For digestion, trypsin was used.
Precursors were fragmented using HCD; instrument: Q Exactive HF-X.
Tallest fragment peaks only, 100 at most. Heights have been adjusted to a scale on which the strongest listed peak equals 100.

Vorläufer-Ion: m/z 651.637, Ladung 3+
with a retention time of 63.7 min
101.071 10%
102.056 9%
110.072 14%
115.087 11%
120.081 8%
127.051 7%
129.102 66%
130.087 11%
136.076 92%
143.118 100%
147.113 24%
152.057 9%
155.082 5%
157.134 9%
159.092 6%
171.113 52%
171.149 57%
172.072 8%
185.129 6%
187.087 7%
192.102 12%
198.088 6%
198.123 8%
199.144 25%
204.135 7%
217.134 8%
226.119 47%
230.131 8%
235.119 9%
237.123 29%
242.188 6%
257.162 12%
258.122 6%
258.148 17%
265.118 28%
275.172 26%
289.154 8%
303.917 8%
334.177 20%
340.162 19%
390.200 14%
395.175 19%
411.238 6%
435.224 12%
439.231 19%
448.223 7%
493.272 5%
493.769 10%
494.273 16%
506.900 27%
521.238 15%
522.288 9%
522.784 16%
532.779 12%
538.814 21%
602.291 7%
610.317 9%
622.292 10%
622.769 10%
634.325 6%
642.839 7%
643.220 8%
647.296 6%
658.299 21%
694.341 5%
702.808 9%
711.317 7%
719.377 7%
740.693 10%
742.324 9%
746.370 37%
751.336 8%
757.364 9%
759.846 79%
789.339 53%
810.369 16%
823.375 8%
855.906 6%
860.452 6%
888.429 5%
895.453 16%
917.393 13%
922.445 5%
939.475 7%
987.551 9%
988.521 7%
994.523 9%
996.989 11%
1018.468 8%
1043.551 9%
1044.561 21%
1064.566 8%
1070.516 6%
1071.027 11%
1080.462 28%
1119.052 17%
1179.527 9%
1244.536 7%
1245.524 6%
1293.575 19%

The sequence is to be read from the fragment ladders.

The precursor has m/z 651.637 and charge 3+, which gives a neutral mass of 1951.889 Da.

Here is the y series, read from the C-terminus and starting from water plus a proton (19.018):
y1 147.113: +128.095 = K
y2 275.172: +128.059 = Q
y3 390.200: +115.028 = D
y4 521.238: +131.038 = M
y5 658.299: +137.061 = H
y6 757.364: +99.065 = V
y7 917.393: +160.029 = C(+57.02)
y8 1080.462: +163.069 = Y
y9 1179.527: +99.065 = V
y10 1293.575: +114.048 = N
Last y ion to whole peptide (MH+): 659.32 = residues left unassigned

Take a proton (1.007) as the start and read the b series from the N-terminus:
b2 171.113: +170.106 = a mass that would fit A + V, or G + L/I
b3 334.177: +163.064 = Y
b4 435.224: +101.047 = T

Across the two ladders, b 435.224 to the complement of y 1293.575: 225.10 = a mass that would fit P + Q

From these steps alone: [170.106 Da]YT[225.10 Da]NVYC[Carbamidomethyl]VHMDQK.

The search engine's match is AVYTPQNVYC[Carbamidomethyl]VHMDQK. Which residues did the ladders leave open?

170.106 Da is AV, whose residues add up to 170.106.
225.10 Da is PQ, whose residues add up to 225.111.
Peptide mass: 1951.892 Da (calculated).

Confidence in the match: 99%
Peak labels: 101.071 (imm. Q) | 110.072 (imm. H) | 129.102 (y1-H2O) | 130.087 (y1-NH3) | 136.076 (imm. Y) | 143.118 (a2) | 147.113 (y1) | 171.113 (b2) | 187.087 (y3-NH3++) | 257.162 (y2-H2O) | 258.148 (y2-NH3) | 275.172 (y2) | 334.177 (b3) | 340.162 (PQN internal) | 390.200 (y3) | 435.224 (b4) | 439.231 (PQNV internal) | 521.238 (y4) | 602.291 (PQNVY internal) | 647.296 (y10++) | 658.299 (y5) | 702.808 (y11-NH3++) | 711.317 (y11++) | 751.336 (y12-NH3++) | 757.364 (y6) | 759.846 (y12++) | 810.369 (y13++) | 917.393 (y7) | 1080.462 (y8) | 1179.527 (y9) | 1293.575 (y10)